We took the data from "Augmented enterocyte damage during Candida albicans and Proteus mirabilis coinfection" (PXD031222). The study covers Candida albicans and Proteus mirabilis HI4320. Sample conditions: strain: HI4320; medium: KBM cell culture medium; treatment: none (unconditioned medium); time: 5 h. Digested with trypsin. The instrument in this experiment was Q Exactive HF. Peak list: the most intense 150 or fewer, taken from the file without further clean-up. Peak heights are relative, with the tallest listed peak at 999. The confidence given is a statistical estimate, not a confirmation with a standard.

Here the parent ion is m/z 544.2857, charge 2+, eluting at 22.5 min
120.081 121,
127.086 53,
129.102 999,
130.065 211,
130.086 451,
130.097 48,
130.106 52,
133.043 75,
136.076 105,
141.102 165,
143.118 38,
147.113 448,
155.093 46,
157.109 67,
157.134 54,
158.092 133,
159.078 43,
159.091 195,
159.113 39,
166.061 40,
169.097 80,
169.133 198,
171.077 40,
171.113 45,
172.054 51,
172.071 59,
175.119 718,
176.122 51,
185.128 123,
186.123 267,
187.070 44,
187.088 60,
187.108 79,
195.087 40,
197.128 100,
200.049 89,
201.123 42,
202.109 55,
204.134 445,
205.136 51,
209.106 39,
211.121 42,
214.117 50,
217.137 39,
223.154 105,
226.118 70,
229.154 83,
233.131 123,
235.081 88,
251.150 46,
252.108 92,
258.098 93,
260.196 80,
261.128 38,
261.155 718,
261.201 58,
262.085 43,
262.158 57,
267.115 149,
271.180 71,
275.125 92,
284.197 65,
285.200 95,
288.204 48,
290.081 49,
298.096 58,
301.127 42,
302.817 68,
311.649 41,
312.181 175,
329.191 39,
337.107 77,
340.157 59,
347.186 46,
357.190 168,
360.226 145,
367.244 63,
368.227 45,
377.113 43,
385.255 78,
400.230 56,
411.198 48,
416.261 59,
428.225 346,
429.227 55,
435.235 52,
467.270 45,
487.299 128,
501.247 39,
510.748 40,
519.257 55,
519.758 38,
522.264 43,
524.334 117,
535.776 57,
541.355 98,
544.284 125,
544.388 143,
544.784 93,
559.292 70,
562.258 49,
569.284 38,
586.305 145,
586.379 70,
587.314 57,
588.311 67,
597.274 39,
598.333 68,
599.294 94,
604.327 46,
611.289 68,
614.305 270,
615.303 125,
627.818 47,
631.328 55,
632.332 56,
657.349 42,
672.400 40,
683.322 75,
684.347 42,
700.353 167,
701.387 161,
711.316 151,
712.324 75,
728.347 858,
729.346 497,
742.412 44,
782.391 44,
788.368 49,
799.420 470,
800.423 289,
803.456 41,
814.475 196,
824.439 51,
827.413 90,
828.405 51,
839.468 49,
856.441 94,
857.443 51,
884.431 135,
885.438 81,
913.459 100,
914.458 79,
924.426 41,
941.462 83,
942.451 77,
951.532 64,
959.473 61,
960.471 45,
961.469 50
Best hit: RAEAWNVGGK (almost certain, 99%)
PTMs: none
Elemental formula: C47H74N16O14
Mass error: -0.2 ppm
Explained intensity: 51%
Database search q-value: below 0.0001
Precursor neutral mass: 1086.557 Da
Stretches of unproven order: R1-E3
Labelled peaks:
mz,ion
129.102,y1-H2O
130.086,y1-NH3
147.113,y1
159.091,imm(W)
186.123,y2-H2O
187.108,y2-NH3
204.134,y2
205.136,y2 13C
211.121,b2-NH3
214.117,int(VGG)
261.155,y3
262.158,y3 13C
329.191,a3
340.157,b3-NH3
357.190,b3
360.226,y4
400.230,a4
411.198,b4-NH3
428.225,b4
429.227,b4 13C
535.776,precursor-NH3(2+)
544.284,precursor(2+)
544.784,precursor(2+) 13C
586.305,a5
587.314,a5 13C
597.274,b5-NH3
614.305,b5
700.353,a6
711.316,b6-NH3
712.324,b6-NH3 13C
728.347,b6
729.346,b6 13C
799.420,a7
800.423,a7 13C
827.413,b7
856.441,a8
857.443,a8 13C
884.431,b8
885.438,b8 13C
913.459,y9-H2O
914.458,y9-H2O 13C
924.426,b9-NH3
941.462,b9